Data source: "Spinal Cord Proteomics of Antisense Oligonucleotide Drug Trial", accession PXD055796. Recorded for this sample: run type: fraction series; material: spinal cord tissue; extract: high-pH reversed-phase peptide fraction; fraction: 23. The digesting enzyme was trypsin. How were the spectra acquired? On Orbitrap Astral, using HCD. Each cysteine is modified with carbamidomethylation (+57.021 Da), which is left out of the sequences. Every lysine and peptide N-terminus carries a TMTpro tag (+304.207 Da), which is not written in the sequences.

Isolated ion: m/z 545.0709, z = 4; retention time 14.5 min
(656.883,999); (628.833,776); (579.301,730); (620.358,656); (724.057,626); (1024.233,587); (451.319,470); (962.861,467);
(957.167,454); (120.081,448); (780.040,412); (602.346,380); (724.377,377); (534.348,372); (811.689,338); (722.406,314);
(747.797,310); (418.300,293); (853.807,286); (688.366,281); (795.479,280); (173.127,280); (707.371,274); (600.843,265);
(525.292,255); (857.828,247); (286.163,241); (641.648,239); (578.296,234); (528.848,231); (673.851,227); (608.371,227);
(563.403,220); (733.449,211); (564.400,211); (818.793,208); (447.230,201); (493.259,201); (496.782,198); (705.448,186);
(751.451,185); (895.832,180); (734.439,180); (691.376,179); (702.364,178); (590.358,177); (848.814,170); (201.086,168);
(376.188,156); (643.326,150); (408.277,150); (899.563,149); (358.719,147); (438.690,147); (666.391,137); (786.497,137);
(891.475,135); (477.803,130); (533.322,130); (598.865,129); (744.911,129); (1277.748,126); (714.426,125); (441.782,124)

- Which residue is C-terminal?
  Lysine [K].

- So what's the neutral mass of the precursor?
  Evaluating 4 × (m/z − 1.00728) gives 2176.254 Da.

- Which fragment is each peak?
  451.319 -> y1, 564.400 -> y2, 418.300 -> b1, 707.371 -> b3, 579.301 -> b7²⁺, 628.833 -> b8²⁺, 702.364 -> b9²⁺, 120.081 -> imm. F

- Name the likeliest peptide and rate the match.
  LCEVVDHVFPLLK
Confidence: 0.99

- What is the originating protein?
  Phosphatidate phosphatase LPIN1 (LPIN1, Q14693), residues 842 to 854.

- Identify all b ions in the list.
  b1, b3, b7, b8 and b9.

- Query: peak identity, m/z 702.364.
  The ion at m/z 702.364 is b9²⁺, corresponding to the first 9 residues (LCEVVDHVF), charge 2+.

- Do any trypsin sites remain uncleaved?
  The peptide contains none.